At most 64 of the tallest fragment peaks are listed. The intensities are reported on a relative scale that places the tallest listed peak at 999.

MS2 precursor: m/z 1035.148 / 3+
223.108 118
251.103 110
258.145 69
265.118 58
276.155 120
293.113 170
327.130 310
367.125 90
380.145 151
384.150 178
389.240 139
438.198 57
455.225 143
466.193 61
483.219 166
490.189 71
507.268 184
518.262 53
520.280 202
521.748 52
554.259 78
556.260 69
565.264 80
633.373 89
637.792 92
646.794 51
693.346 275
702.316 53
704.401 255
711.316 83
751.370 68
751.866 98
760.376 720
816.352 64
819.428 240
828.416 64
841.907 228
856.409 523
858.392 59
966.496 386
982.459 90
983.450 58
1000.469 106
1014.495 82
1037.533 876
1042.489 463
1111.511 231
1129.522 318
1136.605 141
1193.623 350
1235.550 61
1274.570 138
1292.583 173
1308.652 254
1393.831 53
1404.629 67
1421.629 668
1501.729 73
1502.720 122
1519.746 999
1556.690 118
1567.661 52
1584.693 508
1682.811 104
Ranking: {"AIGHQWYWSYEYPNDGVAFDALMLEK": "near certain, 99%"}
Formula: C146H199N33O41S
Intensity explained: 91%
Backbone bonds with an ion: 18 of 25
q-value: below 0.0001
Species: Paracoccus denitrificans
Fragment annotation:
223.108 118 internal-SY-CO
251.103 110 internal-SY
258.145 69 y2-H2O
265.118 58 internal-YE-CO
276.155 120 y2
293.113 170 internal-YE
327.130 310 internal-PND
367.125 90 n/a
380.145 151 internal-SYE
384.150 178 internal-PNDG
389.240 139 y3
438.198 57 n/a
455.225 143 n/a
466.193 61 n/a
483.219 166 internal-PNDGV
490.189 71 internal-YPND
507.268 184 b5
518.262 53 n/a
520.280 202 y4
521.748 52 b8 2+
554.259 78 internal-PNDGVA
556.260 69 b9-H2O 2+
565.264 80 b9 2+
633.373 89 n/a
637.792 92 b10-H2O 2+
646.794 51 b10 2+
693.346 275 b6
702.316 53 b11-H2O 2+
704.401 255 y6
711.316 83 b11 2+
751.370 68 y14-H2O 2+
751.866 98 y14-NH3 2+
760.376 720 y14 2+
816.352 64 n/a
819.428 240 y7
828.416 64 a7
841.907 228 y15 2+
856.409 523 b7
858.392 59 n/a
966.496 386 y8
982.459 90 n/a
983.450 58 n/a
1000.469 106 n/a
1014.495 82 a8
1037.533 876 y9
1042.489 463 b8
1111.511 231 b9-H2O
1129.522 318 b9
1136.605 141 y10
1193.623 350 y11
1235.550 61 n/a
1274.570 138 b10-H2O
1292.583 173 b10
1308.652 254 y12
1393.831 53 n/a
1404.629 67 n/a
1421.629 668 b11
1501.729 73 y14-H2O
1502.720 122 y14-NH3
1519.746 999 y14
1556.690 118 a12
1567.661 52 b12-NH3
1584.693 508 b12
1682.811 104 y15

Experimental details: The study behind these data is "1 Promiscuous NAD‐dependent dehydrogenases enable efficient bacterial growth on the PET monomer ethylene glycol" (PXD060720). Derived from Paracoccus denitrificans SD1. Conditions of this sample: material: cells. The proteins were cleaved with trypsin. Tandem mass spectra were obtained on Orbitrap Exploris 480 by means of HCD fragmentation.